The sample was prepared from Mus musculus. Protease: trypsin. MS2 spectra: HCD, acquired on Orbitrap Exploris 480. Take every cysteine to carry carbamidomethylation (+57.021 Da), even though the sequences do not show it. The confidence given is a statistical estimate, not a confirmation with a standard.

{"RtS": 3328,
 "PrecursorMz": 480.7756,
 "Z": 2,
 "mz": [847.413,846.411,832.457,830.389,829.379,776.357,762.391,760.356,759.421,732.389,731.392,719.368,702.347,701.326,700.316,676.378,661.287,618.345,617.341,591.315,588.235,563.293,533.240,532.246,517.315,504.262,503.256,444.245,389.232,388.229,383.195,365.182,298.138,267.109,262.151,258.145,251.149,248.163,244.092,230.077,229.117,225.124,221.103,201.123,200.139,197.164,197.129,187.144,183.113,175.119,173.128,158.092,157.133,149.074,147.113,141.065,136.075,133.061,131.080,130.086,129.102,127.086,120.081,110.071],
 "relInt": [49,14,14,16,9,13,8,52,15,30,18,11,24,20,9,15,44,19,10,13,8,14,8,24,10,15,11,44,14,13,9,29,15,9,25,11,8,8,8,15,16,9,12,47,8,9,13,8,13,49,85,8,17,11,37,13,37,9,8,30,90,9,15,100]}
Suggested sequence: KLQFPAEK (very likely, 90%)
Formula: C45H73N11O12 | Calculated mass: 959.5440 Da | Error: -7.7 ppm | Protein: Deoxynucleotidyltransferase terminal-interacting protein 2 (Dnttip2, Q8R2M2) | Protein positions: 199-206 | Residues the ladder does not order: P5-E7
Fragment matches: 147.113 is y1; 444.245 is y4; 591.315 is y5; 719.368 is y6; 832.457 is y7; 517.315 is b4; 129.102 is y1-H2O; 130.086 is y1-NH3; 258.145 is y2-H2O; 702.347 is y6-NH3; 120.081 is imm(F)